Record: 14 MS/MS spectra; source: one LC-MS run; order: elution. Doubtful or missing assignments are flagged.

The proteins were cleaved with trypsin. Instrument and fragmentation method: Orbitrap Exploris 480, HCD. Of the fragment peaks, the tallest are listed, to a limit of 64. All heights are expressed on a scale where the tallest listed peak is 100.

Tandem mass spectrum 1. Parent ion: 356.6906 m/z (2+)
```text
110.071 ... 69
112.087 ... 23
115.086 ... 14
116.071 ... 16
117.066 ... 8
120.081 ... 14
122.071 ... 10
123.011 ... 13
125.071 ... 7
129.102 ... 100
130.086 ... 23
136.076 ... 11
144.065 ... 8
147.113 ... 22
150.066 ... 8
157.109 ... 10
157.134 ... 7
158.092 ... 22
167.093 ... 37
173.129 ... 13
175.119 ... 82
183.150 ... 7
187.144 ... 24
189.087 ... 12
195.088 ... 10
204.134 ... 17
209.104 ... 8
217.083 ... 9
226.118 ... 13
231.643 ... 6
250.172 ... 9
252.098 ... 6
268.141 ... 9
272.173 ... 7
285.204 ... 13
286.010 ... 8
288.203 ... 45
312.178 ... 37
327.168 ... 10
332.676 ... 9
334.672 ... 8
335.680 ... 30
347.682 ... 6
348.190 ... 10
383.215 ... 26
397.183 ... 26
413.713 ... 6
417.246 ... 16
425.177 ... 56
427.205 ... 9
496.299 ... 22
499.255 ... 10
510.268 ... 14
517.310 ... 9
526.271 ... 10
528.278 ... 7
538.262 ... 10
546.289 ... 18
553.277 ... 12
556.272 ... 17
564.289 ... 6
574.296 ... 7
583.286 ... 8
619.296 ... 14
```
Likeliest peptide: not identified

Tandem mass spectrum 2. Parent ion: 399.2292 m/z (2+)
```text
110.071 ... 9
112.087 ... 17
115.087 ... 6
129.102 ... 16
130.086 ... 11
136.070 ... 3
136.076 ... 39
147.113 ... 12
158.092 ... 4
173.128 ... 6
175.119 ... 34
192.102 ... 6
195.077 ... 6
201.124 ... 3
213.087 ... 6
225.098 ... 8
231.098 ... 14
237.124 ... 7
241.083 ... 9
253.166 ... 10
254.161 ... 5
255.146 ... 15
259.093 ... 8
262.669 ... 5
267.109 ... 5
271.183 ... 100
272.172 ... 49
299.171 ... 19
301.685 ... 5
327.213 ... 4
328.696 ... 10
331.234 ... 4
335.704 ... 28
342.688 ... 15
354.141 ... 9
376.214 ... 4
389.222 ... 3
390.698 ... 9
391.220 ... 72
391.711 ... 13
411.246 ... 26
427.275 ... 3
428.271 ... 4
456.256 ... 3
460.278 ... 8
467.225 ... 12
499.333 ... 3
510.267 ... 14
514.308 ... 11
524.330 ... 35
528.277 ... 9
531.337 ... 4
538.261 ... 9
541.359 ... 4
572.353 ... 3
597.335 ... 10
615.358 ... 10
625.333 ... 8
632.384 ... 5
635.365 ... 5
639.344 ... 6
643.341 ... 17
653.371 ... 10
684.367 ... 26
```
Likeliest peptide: ISHELAK
Conf.: 0.80
Close rivals: anything else (0.20)
Peak identities: immonium H at 110.071, y1-H2O at 129.102, y1-NH3 at 130.086, y1 at 147.113, a2 at 173.128, b2 at 201.124, y5++ at 299.171, y3 at 331.234, y6++ at 342.688, y4 at 460.278, b4 at 467.225, y5 at 597.335, y6 at 684.367

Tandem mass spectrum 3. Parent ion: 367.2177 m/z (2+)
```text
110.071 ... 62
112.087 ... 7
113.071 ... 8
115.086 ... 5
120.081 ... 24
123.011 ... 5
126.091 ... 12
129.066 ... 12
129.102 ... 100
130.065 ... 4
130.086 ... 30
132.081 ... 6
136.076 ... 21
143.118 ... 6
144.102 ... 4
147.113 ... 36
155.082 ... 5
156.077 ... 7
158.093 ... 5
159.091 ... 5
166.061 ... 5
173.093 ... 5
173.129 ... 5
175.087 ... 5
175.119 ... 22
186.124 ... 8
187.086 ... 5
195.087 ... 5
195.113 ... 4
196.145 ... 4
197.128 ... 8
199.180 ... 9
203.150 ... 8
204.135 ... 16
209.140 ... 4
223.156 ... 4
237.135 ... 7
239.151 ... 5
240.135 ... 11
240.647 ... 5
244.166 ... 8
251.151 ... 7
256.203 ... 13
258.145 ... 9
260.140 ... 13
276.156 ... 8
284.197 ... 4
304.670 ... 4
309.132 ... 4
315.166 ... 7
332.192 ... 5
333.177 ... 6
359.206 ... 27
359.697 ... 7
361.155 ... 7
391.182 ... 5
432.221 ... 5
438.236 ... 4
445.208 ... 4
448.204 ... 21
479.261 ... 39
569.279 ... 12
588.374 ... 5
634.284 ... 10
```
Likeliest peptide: unknown

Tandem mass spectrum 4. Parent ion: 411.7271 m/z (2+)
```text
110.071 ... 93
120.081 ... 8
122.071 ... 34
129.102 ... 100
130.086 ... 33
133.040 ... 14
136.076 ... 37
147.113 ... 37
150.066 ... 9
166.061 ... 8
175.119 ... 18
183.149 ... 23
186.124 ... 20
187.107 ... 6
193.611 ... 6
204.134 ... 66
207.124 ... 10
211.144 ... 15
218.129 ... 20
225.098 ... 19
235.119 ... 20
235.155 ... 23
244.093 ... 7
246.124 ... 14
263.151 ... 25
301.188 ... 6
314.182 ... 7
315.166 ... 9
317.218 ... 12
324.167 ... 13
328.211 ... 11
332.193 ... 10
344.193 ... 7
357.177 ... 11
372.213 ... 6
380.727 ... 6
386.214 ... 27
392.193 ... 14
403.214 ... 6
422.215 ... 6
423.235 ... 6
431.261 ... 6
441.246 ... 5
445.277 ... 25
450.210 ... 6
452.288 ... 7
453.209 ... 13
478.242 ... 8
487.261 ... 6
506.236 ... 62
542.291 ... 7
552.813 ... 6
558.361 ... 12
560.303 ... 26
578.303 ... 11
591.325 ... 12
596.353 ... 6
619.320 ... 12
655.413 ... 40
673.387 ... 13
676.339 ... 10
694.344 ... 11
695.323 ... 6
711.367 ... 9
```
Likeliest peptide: no peptide assigned
Some peaks fit a peptide that may have been co-isolated: KGGTPHPILQGK (3+), giving y1 at 147.113, b2 at 186.124, y2 at 204.134, y3 at 332.193, b4 at 344.193, b5 at 441.246, y4 at 445.277, y5 at 558.361, b6 at 578.303, y6 at 655.413

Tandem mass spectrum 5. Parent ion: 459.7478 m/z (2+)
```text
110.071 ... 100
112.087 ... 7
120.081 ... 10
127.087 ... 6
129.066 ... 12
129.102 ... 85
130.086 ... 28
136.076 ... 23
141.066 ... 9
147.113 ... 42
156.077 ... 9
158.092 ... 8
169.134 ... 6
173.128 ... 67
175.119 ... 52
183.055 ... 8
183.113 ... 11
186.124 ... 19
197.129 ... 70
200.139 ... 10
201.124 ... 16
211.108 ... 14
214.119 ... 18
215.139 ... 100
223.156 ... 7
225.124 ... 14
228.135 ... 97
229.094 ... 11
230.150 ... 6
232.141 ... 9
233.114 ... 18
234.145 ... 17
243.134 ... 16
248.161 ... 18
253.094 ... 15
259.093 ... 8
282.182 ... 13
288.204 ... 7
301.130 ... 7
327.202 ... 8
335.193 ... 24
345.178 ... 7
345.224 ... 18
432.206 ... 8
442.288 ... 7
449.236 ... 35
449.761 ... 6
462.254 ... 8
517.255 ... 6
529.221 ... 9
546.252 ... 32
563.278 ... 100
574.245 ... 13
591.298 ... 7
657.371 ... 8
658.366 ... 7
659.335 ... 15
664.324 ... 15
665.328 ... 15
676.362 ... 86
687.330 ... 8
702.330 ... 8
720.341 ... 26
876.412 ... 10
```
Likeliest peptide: ELLNNSTK
Conf.: 0.98
PTMs: none; Mass error: -0.8 ppm; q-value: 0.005
Peak identities: y1-H2O at 129.102, y1-NH3 at 130.086, y1 at 147.113, a2 at 215.139, y4++ at 225.124, y2-H2O at 230.150, b2 at 243.134, y2 at 248.161, y3 at 335.193, y4-NH3 at 432.206, y4 at 449.236, y5-NH3 at 546.252, y5 at 563.278, y6-NH3 at 659.335, y6 at 676.362

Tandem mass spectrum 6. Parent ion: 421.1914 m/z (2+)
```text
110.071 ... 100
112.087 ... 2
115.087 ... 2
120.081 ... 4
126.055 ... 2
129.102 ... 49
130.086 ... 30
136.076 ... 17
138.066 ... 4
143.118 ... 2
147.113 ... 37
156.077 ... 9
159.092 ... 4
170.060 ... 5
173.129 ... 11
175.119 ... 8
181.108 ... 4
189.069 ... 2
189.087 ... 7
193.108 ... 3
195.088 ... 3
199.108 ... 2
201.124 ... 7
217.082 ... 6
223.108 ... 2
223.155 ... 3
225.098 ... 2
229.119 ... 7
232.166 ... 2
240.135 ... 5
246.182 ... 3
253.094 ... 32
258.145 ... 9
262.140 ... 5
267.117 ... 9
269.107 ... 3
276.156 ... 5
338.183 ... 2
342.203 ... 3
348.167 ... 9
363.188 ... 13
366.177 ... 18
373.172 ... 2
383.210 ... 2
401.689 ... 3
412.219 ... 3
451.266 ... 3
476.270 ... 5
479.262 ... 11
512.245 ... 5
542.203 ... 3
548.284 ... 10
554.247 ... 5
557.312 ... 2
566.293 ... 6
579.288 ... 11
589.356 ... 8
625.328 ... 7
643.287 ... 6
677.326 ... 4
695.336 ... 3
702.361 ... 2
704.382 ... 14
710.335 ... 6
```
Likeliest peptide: MGVYEDK
Conf.: 0.85
Close rivals: anything else (0.15)
PTMs: none; Mass error: -0.6 ppm; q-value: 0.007
Peak identities: y1-H2O at 129.102, y1-NH3 at 130.086, immonium Y at 136.076, y1 at 147.113, b2 at 189.069, y2 at 262.140, y3-H2O at 373.172, y4 at 554.247, y6 at 710.335

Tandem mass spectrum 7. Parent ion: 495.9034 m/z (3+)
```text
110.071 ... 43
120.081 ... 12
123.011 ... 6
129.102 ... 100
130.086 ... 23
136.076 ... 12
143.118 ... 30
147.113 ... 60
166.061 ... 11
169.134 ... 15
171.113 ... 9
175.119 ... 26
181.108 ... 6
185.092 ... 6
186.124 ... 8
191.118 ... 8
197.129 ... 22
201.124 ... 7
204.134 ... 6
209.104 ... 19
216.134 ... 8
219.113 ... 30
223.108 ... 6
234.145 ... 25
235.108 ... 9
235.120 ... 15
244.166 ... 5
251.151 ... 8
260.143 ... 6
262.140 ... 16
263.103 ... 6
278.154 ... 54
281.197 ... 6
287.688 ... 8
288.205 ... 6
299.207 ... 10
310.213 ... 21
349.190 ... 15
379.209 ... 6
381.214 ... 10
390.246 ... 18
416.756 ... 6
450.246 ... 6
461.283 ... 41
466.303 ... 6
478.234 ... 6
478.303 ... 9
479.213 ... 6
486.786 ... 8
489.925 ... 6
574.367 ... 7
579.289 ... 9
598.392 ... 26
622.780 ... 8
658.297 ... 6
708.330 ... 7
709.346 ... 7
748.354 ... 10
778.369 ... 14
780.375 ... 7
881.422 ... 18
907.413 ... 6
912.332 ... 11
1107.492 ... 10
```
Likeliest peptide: no reliable match

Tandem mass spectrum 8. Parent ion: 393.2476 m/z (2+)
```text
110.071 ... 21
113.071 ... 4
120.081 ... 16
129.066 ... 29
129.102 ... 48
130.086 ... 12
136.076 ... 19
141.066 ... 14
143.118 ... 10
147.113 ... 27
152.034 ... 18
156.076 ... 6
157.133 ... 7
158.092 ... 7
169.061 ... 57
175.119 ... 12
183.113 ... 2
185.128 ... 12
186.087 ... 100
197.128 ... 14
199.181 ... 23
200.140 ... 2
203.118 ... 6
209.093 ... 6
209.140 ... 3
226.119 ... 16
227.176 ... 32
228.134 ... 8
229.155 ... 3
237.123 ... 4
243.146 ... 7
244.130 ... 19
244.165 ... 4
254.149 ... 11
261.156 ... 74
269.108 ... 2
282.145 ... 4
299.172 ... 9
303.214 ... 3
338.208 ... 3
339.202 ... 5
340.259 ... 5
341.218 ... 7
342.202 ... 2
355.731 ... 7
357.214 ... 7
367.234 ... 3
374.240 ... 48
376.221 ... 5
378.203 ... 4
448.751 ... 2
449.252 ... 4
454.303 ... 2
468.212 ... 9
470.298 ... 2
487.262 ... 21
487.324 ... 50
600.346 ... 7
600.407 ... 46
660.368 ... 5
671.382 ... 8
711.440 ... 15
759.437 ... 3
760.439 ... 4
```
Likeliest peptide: QGLLINK
Conf.: 0.50
Close rivals: GQLLINK (0.30); anything else (0.20)
Two adjacent residues could be the other way round.
Peak identities for the leading candidate: y1-H2O at 129.102, y1-NH3 at 130.086, y1 at 147.113, a2 at 158.092, b2-NH3 at 169.061, b2 at 186.087, internal LL-CO at 199.181, internal IN-CO at 200.140, internal LL at 227.176, internal IN at 228.134, y2-H2O at 243.146, y2-NH3 at 244.130, y4++ at 244.165, y2 at 261.156, b3-NH3 at 282.145, b3 at 299.172, internal LLI at 340.259, internal LIN at 341.218, y3-NH3 at 357.214, y3 at 374.240, internal LLIN at 454.303, y4-NH3 at 470.298, y4 at 487.324, y5 at 600.407

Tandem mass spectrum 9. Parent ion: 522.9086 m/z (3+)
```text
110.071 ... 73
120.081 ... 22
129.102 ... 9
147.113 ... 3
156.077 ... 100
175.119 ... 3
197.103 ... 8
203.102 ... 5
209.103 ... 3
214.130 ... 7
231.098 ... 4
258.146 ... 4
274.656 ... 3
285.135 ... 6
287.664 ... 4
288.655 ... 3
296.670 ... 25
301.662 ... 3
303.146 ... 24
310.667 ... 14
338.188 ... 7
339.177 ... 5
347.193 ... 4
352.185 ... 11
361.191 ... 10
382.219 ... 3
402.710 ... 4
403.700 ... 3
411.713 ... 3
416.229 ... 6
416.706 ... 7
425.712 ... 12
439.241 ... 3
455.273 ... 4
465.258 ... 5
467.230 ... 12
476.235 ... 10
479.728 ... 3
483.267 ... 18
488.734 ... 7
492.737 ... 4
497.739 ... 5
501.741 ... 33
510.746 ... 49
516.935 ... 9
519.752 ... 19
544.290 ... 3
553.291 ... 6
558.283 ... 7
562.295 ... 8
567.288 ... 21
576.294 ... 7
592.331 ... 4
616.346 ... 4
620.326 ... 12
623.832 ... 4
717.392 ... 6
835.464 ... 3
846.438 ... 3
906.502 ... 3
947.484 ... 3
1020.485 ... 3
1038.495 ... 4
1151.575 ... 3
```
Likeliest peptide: no peptide assigned

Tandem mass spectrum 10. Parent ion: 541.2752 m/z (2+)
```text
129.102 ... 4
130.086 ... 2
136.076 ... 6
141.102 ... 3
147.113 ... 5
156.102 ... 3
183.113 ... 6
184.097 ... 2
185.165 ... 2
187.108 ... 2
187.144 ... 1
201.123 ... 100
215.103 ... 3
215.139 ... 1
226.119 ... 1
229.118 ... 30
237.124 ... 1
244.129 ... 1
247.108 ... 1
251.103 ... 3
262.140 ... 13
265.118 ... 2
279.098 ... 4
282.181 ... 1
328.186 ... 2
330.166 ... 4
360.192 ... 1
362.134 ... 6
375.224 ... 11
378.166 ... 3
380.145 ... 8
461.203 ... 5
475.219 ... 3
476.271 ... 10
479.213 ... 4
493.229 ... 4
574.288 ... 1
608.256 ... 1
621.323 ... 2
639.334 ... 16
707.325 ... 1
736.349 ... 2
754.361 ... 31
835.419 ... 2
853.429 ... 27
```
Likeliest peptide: DLVDYTLDK
Conf.: 0.99
PTMs: none; Mass error: +1.8 ppm; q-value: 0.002
Peak identities: y1-H2O at 129.102, y1-NH3 at 130.086, immonium Y at 136.076, y1 at 147.113, internal VD-CO at 187.108, internal TL-CO at 187.144, a2 at 201.123, internal VD at 215.103, internal TL at 215.139, b2 at 229.118, internal YT-CO at 237.124, y2-H2O at 244.129, internal YT-H2O at 247.108, internal DY-CO at 251.103, y2 at 262.140, internal YT at 265.118, internal DY at 279.098, b3 at 328.186, internal TLD at 330.166, internal DYT-H2O at 362.134, y3 at 375.224, internal VDY at 378.166, internal DYT at 380.145, y4 at 476.271, internal VDYT at 479.213, internal DYTL at 493.229, y5-H2O at 621.323, y5 at 639.334, b6 at 707.325, y6-H2O at 736.349, y6 at 754.361, y7-H2O at 835.419, y7 at 853.429

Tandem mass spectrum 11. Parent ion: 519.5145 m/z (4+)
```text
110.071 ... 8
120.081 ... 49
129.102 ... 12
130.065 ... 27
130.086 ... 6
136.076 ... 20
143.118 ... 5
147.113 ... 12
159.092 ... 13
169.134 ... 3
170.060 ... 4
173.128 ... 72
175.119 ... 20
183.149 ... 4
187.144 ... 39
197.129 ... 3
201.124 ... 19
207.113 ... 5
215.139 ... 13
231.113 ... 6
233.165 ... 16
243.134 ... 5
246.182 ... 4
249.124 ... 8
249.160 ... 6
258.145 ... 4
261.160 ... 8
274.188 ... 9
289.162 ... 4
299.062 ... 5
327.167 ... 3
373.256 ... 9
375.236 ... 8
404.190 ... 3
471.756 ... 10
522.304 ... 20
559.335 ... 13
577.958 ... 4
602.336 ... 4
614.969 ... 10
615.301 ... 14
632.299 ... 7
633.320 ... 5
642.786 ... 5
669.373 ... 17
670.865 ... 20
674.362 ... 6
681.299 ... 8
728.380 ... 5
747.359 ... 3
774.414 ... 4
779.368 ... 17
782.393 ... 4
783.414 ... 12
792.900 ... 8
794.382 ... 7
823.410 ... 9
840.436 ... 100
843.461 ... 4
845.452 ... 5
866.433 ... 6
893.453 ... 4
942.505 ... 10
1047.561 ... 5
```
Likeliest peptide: unassigned

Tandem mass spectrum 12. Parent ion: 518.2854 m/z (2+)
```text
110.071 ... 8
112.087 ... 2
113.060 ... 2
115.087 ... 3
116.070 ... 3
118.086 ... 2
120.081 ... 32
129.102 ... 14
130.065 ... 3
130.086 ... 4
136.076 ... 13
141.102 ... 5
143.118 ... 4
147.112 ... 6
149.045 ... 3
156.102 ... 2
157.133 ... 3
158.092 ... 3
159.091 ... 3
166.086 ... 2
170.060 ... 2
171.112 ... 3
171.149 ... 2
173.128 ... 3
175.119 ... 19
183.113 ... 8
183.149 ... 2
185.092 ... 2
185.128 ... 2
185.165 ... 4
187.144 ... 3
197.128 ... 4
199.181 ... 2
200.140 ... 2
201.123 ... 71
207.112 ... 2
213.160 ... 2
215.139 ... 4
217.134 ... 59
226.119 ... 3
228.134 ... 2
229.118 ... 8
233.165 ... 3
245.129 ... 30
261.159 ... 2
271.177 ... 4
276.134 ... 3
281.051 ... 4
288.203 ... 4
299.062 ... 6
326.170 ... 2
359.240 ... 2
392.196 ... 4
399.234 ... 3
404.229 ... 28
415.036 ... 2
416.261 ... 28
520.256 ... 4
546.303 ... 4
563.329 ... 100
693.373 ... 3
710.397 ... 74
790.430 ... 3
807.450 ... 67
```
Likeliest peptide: DLPFFGALR
Conf.: 0.99
PTMs: none; Mass error: +1.3 ppm; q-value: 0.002
Peak identities: immonium R-NH3 at 112.087, immonium F at 120.081, internal AL-CO at 157.133, y1-NH3 at 158.092, y1 at 175.119, internal AL at 185.128, a2 at 201.123, internal PF-CO at 217.134, b2 at 229.118, internal PF at 245.129, y2-NH3 at 271.177, internal FGA at 276.134, y2 at 288.203, b3 at 326.170, y3 at 359.240, internal PFF at 392.196, y4-NH3 at 399.234, y7++ at 404.229, y4 at 416.261, internal PFFGA at 520.256, y5-NH3 at 546.303, y5 at 563.329, y6-NH3 at 693.373, y6 at 710.397, y7-NH3 at 790.430, y7 at 807.450

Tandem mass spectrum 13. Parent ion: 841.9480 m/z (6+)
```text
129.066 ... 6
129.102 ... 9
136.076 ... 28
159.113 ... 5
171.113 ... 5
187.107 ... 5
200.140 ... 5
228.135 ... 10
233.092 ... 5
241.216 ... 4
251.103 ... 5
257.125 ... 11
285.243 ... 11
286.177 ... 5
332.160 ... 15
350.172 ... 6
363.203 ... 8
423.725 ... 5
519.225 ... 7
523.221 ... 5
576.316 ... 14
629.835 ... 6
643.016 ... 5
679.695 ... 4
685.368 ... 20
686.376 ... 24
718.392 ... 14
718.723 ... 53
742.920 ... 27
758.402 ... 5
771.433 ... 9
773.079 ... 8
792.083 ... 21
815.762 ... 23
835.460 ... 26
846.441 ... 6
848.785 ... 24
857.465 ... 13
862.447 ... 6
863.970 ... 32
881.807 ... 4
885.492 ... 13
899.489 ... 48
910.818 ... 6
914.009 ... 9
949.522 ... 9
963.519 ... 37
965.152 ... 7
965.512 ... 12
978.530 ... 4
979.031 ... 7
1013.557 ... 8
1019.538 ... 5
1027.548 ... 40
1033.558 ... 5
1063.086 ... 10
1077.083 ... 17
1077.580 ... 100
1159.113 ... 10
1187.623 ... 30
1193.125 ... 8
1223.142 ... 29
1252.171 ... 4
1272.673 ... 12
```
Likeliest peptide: no reliable match

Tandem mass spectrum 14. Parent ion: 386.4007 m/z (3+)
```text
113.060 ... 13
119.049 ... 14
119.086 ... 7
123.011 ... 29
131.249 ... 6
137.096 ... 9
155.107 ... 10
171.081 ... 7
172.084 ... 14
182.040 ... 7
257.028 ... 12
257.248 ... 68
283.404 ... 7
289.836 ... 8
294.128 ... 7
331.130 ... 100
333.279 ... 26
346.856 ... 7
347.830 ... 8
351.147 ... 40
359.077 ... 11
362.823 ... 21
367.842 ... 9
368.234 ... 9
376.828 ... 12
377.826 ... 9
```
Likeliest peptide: no peptide assigned